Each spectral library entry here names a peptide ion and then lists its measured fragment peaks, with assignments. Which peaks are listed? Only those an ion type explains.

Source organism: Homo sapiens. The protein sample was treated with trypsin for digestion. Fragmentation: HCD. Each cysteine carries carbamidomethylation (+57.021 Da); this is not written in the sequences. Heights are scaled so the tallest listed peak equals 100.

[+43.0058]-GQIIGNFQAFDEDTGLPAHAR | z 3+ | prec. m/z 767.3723
- 101.035/8 "b1"
- 101.072/17 "Imm-Q"
- 102.055/7 "Imm-E"
- 110.072/13 "Imm-H"
- 120.081/41 "Imm-F"
- 143.118/4 "internal IG-CO"
- 171.113/4 "internal IG"
- 172.072/5 "internal GN"
- 175.119/14 "y1"
- 199.181/13 "internal II-CO"
- 201.098/9 "a2"
- 227.175/6 "internal II"
- 229.093/100 "b2"
- 242.150/5 "internal QI"
- 245.077/4 "internal DE"
- 246.157/9 "y2"
- 276.135/10 "internal FQ"
- 276.155/8 "y5²⁺"
- 285.157/6 "internal IGN"
- 314.183/15 "a3"
- 319.140/6 "internal GNF"
- 325.151/7 "b3-NH3"
- 342.178/52 "b3"
- 347.172/5 "internal FQA"
- 383.216/8 "y3"
- 432.225/5 "internal IGNF"
- 455.261/6 "b4"
- 551.305/61 "y5"
- 721.409/12 "y7"
- 755.360/4 "y14-H2O²⁺"
- 755.858/5 "y14-H2O²⁺ isotope"
- 822.459/18 "y8"
- 837.899/4 "y15²⁺"
- 838.398/5 "y15²⁺ isotope"
- 923.427/9 "y17²⁺"
- 923.930/13 "y17²⁺ isotope"
- 979.970/11 "y18²⁺"
- 1066.528/12 "y10"
- 1181.556/21 "y11"
- 1328.624/23 "y12"
- 1399.660/18 "y13"
- 1527.715/5 "y14"
P(correct): 0.99

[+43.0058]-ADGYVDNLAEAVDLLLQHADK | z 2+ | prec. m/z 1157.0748
- 110.071/6 "Imm-H"
- 115.049/9 "b1"
- 136.075/34 "Imm-Y"
- 147.112/4 "y1"
- 173.055/2 "internal DG"
- 187.070/5 "internal AD"
- 193.095/6 "internal GY-CO"
- 209.102/9 "internal HA"
- 215.100/2 "internal VD"
- 221.090/3 "internal GY"
- 228.134/2 "internal NL"
- 230.076/34 "b2"
- 262.139/4 "y2"
- 266.123/3 "internal QH"
- 272.123/3 "internal AEA"
- 286.138/3 "internal AVD"
- 287.097/100 "b3"
- 324.127/6 "internal HAD"
- 329.143/7 "internal VDN"
- 333.175/6 "y3"
- 336.117/11 "internal DGY"
- 337.157/2 "internal QHA"
- 342.201/4 "internal DLL"
- 343.160/5 "internal DNL"
- 355.233/2 "internal LLQ"
- 379.208/2 "internal LQH"
- 422.164/16 "a4"
- 432.147/3 "b4-H2O"
- 442.228/6 "internal VDNL"
- 450.159/31 "b4"
- 450.243/3 "internal LQHA"
- 452.225/4 "y4-H2O"
- 470.233/33 "y4"
- 549.226/7 "b5"
- 580.279/6 "y5-H2O"
- 581.260/7 "y5-NH3"
- 598.290/10 "y5"
- 664.253/4 "b6"
- 711.373/17 "y6"
- 824.457/7 "y7"
- 874.351/3 "b8-NH3"
- 891.376/8 "b8"
- 937.540/9 "y8"
- 945.394/2 "b9-NH3"
- 1052.565/7 "y9"
- 1151.628/5 "y10"
- 1222.670/6 "y11"
- 1422.750/4 "y13"
P(correct): 0.99